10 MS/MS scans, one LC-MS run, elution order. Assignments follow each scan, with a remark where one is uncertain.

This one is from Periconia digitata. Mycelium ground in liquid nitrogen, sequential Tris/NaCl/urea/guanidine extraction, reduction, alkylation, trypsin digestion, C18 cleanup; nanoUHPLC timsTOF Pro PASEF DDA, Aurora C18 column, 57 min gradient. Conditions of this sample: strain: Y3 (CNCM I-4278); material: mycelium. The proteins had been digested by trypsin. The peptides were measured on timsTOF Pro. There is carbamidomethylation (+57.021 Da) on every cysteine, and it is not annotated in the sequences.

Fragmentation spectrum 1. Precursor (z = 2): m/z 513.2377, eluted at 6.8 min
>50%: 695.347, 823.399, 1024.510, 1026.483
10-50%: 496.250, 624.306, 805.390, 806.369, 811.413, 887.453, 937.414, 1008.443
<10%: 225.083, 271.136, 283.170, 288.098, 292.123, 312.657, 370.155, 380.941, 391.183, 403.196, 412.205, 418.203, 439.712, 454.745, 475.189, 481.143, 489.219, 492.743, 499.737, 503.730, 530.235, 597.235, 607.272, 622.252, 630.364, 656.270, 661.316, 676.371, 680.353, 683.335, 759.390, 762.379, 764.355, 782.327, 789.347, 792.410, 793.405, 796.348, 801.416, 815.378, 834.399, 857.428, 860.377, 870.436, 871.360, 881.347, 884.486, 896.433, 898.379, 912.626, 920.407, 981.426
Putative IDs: {"AMQAQYSAR": "75%"}
Neutral mass: 1024.461 Da
Identified fragments:
496.25,y4+
624.31,y5+
312.66,y5++
695.35,y6+
823.40,y7+
412.21,y7++
530.24,b5+
607.27,y5-NH3+
805.39,y7-H2O+
806.37,y7-NH3+
403.20,y7-H2O++
937.41,y8-NH3+

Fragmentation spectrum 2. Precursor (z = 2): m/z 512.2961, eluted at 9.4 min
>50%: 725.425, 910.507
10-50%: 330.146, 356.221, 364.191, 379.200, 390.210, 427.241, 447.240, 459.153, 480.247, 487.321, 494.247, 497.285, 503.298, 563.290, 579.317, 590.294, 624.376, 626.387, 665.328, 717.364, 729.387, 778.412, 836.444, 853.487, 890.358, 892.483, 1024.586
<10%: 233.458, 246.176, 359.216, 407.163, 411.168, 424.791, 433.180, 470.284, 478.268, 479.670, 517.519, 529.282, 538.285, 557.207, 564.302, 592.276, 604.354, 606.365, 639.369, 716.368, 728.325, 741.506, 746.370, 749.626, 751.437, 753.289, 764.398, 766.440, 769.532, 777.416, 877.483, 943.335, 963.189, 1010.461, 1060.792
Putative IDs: {"LGQTHLQVK": "98%"}
Mods: none
Calculated monoisotopic mass: 1022.5873 Da
Taxon: Periconia digitata
Neutral mass: 1022.578 Da
Order not shown by the fragments: L6-Q7
Identified fragments:
246.18,y2+
487.32,y4+
624.38,y5+
725.43,y6+
853.49,y7+
427.24,y7++
910.51,y8+
778.41,b7+
877.48,b8+
836.44,y7-NH3+
892.48,y8-H2O+
447.24,y8-NH3++
503.30,prec-H2O++

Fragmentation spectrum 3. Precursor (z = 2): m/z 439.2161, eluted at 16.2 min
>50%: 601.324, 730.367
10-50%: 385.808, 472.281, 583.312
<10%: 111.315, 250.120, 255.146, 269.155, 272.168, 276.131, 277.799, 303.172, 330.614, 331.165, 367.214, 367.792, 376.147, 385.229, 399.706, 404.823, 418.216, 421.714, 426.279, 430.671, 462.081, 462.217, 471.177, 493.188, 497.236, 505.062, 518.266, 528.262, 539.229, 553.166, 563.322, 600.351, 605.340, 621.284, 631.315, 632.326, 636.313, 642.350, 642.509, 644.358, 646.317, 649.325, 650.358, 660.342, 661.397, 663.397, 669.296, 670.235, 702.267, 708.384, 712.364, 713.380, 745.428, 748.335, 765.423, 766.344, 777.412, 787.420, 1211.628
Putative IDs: {"FEESLPR": "90%"}
Mods: none
Calculated monoisotopic mass: 876.4341 Da
Taxon: Periconia digitata
Neutral mass: 876.418 Da
Order not shown by the fragments: P6-R7
Identified fragments:
272.17,y2+
472.28,y4+
601.32,y5+
730.37,y6+
493.19,b4+
255.15,y2-NH3+
583.31,y5-H2O+
712.36,y6-H2O+

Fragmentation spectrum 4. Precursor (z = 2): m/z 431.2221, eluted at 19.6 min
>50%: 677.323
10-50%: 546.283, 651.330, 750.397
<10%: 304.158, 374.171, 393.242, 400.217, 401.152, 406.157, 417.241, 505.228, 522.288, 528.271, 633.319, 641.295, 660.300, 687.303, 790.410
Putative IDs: {"ALMELER": "95%"}
Mods: none
Calculated monoisotopic mass: 860.4426 Da
Taxon: Periconia digitata
Neutral mass: 860.430 Da
Order not shown by the fragments: E6-R7
Identified fragments:
304.16,y2+
417.24,y3+
546.28,y4+
677.32,y5+
790.41,y6+
400.22,y3-NH3+
528.27,y4-H2O+
660.30,y5-NH3+
374.17,internal LME

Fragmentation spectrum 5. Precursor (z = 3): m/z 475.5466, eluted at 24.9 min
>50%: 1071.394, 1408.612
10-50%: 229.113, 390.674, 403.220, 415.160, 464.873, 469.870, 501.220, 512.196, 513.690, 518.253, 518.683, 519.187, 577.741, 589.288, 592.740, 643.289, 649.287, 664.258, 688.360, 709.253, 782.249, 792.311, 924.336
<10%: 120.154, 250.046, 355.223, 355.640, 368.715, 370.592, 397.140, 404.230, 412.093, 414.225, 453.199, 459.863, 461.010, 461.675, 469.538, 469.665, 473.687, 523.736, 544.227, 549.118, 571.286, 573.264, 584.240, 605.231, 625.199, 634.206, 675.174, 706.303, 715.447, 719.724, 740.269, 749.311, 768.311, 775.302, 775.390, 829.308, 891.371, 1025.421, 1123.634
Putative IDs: unknown
Neutral mass: 1423.618 Da

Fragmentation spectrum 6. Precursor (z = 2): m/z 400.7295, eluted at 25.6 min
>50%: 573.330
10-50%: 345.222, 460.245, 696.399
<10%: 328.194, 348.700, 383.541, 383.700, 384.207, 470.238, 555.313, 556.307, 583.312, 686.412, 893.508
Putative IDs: {"NILDIGR": "90%"}
Mods: none
Calculated monoisotopic mass: 799.4552 Da
Taxon: Periconia digitata
Neutral mass: 799.444 Da
Order not shown by the fragments: I5-R7
Identified fragments:
345.22,y3+
460.25,y4+
573.33,y5+
686.41,y6+
328.19,y3-NH3+
556.31,y5-NH3+

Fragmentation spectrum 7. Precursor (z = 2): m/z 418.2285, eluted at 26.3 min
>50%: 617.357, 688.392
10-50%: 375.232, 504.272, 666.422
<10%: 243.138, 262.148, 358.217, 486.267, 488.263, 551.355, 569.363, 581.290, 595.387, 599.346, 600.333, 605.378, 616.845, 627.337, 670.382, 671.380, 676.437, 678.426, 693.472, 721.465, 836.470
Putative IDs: {"FALELSR": "90%"}
Mods: none
Calculated monoisotopic mass: 834.4600 Da
Taxon: Periconia digitata
Neutral mass: 834.442 Da
Order not shown by the fragments: S6-R7
Identified fragments:
262.15,y2+
375.23,y3+
504.27,y4+
617.36,y5+
688.39,y6+
486.27,y4-H2O+
599.35,y5-H2O+
600.33,y5-NH3+
670.38,y6-H2O+

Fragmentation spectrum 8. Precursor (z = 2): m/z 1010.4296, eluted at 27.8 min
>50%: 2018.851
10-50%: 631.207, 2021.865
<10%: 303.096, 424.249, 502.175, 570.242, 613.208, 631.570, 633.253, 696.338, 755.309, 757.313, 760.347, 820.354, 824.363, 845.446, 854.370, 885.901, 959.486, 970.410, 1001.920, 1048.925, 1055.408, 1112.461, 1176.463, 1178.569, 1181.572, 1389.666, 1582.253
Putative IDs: {"DADAEEPNPNLVEGAYCR": "90%"}
Mods: only the fixed ones
Calculated monoisotopic mass: 2018.8640 Da
Taxon: Periconia digitata
Neutral mass: 2018.845 Da
Order not shown by the fragments: D1-A4, P7-N8, P9-L11, E13-R18
Identified fragments:
755.31,y6+
854.37,y7+
1178.57,y10+
1389.67,y12+
824.36,y14++
502.18,b5+
631.21,b6+
613.21,b6-H2O+
1001.92,prec-NH3++

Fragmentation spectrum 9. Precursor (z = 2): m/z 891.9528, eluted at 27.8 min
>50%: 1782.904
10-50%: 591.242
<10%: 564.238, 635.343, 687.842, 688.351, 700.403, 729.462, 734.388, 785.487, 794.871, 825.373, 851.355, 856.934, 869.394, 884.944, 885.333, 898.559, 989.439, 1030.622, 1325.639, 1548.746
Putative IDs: {"AFEENYMIGVAVKPSK": "60%"}
Neutral mass: 1781.891 Da
Identified fragments:
785.49,y8+
898.56,y9+
591.24,b5+
885.33,b7+
1782.90,prec+

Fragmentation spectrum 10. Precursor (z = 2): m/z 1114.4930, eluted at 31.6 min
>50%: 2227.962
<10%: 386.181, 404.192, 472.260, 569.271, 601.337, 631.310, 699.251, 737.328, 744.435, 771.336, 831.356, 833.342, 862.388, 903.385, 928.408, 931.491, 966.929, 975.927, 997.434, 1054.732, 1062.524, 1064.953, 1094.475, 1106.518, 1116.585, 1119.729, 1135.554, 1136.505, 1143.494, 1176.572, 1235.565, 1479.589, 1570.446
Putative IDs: {"VCIVDDEYVLCGSSNINDR": "90%"}
Mods: only the fixed ones
Calculated monoisotopic mass: 2226.9885 Da
Taxon: Periconia digitata
Neutral mass: 2226.971 Da
Order not shown by the fragments: C2-I3, D5-E7, Y8-C11, G12-S14, N15-I16, N17-R19
Identified fragments:
404.19,y3+
631.31,y5+
862.39,y8+
928.41,y16++
1064.95,y18++
472.26,b4+
831.36,b7+
386.18,y3-H2O+
569.27,b5-H2O+